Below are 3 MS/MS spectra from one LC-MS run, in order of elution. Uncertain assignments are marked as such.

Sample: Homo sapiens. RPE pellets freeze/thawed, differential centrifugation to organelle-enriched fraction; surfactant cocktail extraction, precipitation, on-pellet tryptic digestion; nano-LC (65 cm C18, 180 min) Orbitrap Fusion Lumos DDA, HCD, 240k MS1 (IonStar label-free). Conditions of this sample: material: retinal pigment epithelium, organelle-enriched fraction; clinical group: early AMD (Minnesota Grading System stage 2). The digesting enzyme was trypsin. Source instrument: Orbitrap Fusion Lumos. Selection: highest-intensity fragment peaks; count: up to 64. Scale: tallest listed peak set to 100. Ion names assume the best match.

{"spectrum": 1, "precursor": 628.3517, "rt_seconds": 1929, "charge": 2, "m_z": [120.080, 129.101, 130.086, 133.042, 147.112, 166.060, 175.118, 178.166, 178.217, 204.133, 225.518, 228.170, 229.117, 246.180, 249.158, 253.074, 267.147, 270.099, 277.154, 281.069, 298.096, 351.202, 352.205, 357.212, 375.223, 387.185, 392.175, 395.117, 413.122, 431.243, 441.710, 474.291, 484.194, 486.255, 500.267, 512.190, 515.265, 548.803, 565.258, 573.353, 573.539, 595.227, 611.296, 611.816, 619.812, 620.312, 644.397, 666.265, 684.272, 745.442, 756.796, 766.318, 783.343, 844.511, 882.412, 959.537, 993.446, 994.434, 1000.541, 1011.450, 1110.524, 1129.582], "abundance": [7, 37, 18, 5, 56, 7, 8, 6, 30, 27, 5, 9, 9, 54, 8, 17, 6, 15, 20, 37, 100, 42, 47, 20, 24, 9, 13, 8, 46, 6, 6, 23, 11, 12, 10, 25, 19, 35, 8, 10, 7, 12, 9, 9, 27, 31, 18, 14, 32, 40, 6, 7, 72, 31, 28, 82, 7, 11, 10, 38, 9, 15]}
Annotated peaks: nothing assigned
Matches: unknown
Seems to contain ions of: C(+57.02)HDVTAVVEVK (2+), giving y1 at 147.11 | y2 at 246.18 | b2 at 298.10 | y3 at 375.22 | b3 at 413.12 | y4 at 474.29 | b4 at 512.19 | y6 at 644.40 | y7 at 745.44 | b7 at 783.34 | y8 at 844.51 | b8 at 882.41 | y9 at 959.54 | b9 at 1011.45 | b10 at 1110.52

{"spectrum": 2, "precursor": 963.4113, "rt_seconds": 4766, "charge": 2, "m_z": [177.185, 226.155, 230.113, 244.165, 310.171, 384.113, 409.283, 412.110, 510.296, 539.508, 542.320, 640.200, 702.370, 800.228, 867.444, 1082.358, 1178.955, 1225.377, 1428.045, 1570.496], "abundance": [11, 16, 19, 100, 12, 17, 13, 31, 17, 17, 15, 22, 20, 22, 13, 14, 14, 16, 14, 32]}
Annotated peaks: nothing assigned
Matches: none found

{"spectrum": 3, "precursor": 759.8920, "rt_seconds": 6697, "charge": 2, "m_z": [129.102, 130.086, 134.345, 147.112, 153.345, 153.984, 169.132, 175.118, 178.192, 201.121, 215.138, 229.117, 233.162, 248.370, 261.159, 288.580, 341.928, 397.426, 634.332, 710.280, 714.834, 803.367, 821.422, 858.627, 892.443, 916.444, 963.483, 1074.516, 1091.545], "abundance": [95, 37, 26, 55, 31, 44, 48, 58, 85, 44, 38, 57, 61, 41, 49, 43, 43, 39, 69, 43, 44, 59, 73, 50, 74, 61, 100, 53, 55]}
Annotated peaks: nothing assigned
Matches: none found